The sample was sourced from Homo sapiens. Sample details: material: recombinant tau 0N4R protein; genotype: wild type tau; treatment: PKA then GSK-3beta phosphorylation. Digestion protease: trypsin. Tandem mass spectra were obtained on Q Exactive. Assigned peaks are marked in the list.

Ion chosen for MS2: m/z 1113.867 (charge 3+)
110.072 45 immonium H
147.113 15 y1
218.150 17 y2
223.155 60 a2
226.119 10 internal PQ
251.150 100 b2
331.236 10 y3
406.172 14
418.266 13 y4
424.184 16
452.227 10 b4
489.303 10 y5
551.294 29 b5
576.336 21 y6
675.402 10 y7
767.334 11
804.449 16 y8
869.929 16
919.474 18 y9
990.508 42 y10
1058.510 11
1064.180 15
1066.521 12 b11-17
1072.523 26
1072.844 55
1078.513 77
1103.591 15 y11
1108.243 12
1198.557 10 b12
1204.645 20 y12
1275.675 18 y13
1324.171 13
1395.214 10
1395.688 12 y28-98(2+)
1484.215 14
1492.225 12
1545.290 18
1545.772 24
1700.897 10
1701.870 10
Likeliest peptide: HLSNVSSTGSIDM(+15.99)VDS(+79.97)PQLATLADEVSASLAK, probability 65% or HLSNVS(+79.97)STGSIDM(+15.99)VDSPQLATLADEVSASLAK, probability 5% or HLSNVSS(+79.97)TGSIDM(+15.99)VDSPQLATLADEVSASLAK, probability 5% or HLSNVSST(+79.97)GSIDM(+15.99)VDSPQLATLADEVSASLAK, probability 5%
Neutral mass: 3338.579 Da